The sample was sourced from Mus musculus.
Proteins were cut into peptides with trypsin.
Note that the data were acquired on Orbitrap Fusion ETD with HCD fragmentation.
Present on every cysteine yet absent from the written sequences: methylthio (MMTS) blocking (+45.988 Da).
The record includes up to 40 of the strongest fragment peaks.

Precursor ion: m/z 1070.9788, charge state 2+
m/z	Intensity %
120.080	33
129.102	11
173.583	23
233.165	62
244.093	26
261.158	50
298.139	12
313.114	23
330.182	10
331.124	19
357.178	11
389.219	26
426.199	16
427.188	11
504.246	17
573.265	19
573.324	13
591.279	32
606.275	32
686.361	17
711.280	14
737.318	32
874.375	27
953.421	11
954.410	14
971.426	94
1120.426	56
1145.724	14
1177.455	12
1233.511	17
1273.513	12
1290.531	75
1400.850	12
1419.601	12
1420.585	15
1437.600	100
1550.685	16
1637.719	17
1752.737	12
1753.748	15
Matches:
1) FIQDSIFGLCPHMTEDNK | secure, 99%
Modified residues: only the fixed ones
Formula: C93H141N23O29S3
Precursor error: +0.1 ppm
Matched intensity: 87%
Cleavages seen: 12 of 17
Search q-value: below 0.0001
Source protein: Protein disulfide-isomerase A3 (Pdia3, P27773)
Protein positions: 235-252
Protein's organism: Mus musculus
Order taken from the database: F1-I2, T14-K18
Assigned peaks: 1437.600 (y12); 971.426 (y8); 1290.531 (y11); 233.165 (a2); 1120.426 (y9); 261.158 (b2); 120.080 (F immonium); 606.275 (y5); 591.279 (b5); 737.318 (y6); 874.375 (y7); 244.093 (int QD); 389.219 (b3); 313.114 (int QDS-H2O); 331.124 (int QDS); 573.265 (b5-H2O); 1637.719 (y14); 504.246 (b4); 1233.511 (y10); 1550.685 (y13); 1753.748 (y15 iso1); 1420.585 (y12-NH3); 711.280 (int PHMTED); 954.410 (y8-NH3); 1752.737 (y15); 1273.513 (y11-NH3); 1419.601 (y12-H2O); 953.421 (y8-H2O); 357.178 (int IQD); 129.102 (y1-H2O)